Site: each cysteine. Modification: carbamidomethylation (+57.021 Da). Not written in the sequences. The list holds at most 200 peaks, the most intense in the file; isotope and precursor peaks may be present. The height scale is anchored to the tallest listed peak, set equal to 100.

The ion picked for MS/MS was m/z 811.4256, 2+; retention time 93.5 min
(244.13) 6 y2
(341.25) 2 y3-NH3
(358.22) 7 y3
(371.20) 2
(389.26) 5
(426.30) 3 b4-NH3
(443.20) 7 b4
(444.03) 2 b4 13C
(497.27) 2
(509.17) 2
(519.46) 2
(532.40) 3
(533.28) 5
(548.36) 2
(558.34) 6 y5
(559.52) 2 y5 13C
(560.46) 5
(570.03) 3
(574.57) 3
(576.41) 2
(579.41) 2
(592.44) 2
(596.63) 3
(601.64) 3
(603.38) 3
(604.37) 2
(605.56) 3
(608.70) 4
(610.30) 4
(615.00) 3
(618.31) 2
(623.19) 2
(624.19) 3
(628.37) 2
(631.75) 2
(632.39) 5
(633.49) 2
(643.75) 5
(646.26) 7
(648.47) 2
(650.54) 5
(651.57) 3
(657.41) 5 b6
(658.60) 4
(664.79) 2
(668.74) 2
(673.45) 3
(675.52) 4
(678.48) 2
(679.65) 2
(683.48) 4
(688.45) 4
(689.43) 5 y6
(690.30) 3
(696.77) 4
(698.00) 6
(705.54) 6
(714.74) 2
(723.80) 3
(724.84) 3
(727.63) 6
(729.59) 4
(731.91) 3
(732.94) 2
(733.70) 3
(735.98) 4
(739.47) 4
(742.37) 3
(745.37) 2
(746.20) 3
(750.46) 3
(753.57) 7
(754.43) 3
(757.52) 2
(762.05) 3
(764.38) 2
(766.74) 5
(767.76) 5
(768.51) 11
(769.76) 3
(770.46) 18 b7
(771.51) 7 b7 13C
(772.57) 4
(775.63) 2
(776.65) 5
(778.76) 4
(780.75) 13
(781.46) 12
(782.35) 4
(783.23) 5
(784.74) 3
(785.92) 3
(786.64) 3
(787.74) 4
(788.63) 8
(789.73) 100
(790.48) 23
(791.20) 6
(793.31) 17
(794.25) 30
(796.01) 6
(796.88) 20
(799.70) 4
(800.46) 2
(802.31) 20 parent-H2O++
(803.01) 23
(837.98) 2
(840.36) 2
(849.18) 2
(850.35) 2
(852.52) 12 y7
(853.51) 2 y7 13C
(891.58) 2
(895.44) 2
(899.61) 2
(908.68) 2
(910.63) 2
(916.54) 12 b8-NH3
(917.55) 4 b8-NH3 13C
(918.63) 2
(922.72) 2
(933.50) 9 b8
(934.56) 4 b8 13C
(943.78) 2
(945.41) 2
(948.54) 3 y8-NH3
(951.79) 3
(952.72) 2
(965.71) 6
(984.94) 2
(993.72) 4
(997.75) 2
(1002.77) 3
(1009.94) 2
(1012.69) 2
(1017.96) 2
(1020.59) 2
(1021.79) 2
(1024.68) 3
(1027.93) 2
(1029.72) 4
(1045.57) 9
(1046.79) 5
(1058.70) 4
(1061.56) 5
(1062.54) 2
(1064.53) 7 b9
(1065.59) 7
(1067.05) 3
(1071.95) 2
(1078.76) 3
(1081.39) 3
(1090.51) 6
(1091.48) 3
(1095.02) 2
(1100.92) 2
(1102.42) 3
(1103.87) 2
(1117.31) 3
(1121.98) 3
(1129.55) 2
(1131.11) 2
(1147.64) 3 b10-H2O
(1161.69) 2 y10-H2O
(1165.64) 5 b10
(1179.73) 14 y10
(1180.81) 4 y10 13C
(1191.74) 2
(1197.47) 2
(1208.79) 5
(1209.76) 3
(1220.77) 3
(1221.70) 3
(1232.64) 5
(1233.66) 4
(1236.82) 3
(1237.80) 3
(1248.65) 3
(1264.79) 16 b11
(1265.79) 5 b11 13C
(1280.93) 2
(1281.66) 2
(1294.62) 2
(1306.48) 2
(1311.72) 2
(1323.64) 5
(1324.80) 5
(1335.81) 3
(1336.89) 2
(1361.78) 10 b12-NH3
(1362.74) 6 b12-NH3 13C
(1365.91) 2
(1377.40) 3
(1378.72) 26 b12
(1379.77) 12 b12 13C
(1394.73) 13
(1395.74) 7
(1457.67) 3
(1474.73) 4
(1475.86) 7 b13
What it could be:
#1 [Carbamyl]-GRADTLIYMTVNPK - moderate, 80%

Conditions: The specimen is from Bacillus subtilis subsp. subtilis str. 168. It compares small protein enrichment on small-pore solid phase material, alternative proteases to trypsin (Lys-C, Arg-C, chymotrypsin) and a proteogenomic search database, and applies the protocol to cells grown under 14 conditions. Recorded for this sample: strain: 168 trp+; material: cells; extract: Lys-C digest; method: LTQ Orbitrap Elite, CID. The protease here was trypsin. Fragmentation used: CID. MS2 resolution: low (0.5 m/z tolerance).